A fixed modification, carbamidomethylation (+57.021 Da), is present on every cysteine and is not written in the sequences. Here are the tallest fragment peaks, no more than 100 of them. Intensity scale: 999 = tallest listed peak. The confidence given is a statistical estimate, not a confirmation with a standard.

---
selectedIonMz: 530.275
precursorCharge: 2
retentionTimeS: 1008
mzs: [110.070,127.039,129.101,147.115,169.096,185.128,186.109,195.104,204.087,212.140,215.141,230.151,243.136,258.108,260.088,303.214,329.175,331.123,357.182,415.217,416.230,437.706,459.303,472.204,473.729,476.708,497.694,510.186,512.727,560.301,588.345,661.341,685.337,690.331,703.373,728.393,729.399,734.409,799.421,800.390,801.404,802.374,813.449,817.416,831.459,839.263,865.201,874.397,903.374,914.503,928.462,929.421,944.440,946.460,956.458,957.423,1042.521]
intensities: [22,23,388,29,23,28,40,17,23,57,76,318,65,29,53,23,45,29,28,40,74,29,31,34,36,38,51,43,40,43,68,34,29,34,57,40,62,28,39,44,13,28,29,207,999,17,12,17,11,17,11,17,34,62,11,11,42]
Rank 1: LENDEGVRK
Chance of being right: 99%
Intensity explained: 40% | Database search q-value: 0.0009 | Species: Ornithodoros moubata | Measured neutral mass: 1058.535 Da
Fragment annotation: 129.10 (y1-H2O), 230.15 (y4++), 817.42 (y7), 215.14 (a2), 588.35 (y5), 243.14 (b2), 946.46 (y8), 703.37 (y6), 800.39 (y7-NH3), 473.73 (y8++), 472.20 (b4), 459.30 (y4), 147.12 (y1), 357.18 (b3), 303.21 (y2), 929.42 (y8-NH3), 928.46 (y8-H2O)

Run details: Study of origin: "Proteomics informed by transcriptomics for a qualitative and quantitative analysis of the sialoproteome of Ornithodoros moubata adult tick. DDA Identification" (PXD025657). Source species: Ornithodoros moubata. Sample details: material: saliva; time: adult. Digested with trypsin. Which instrument? TripleTOF 6600.